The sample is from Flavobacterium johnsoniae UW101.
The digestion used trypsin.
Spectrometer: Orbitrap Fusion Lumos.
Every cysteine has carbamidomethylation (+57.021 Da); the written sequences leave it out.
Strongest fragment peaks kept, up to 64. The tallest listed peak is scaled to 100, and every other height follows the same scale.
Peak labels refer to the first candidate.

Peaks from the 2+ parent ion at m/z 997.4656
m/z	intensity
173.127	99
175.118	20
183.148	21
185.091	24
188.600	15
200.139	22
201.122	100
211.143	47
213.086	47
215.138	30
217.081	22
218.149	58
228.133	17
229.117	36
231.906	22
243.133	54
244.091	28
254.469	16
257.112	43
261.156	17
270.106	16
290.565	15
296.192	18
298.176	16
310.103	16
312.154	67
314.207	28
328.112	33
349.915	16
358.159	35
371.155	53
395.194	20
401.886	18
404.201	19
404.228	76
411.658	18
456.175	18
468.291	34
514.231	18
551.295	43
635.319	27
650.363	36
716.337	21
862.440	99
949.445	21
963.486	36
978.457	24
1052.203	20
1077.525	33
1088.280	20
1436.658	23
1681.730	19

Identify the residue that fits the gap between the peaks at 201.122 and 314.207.
With a residue mass of 113.084, leucine or isoleucine (L/I) matches the gap of 113.085.

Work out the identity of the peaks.
y2 +AK: 218.149
y3 +W: 404.228
y4 +F: 551.295
y5 +V: 650.363
y7 +PD: 862.440
y8 +T: 963.486
y12: 1436.658
b2 +SI: 201.122
b3 +I: 314.207
y2-H2O: 200.139
b3-H2O: 296.192
a2: 173.127
internal PDV: 312.154
internal IED: 358.159
internal PDVFWA: 716.337

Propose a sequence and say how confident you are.
SIIEDTENETPDVFWAK (prob. 0.99)

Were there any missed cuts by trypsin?
Count: 0.

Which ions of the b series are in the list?
b2 and b3.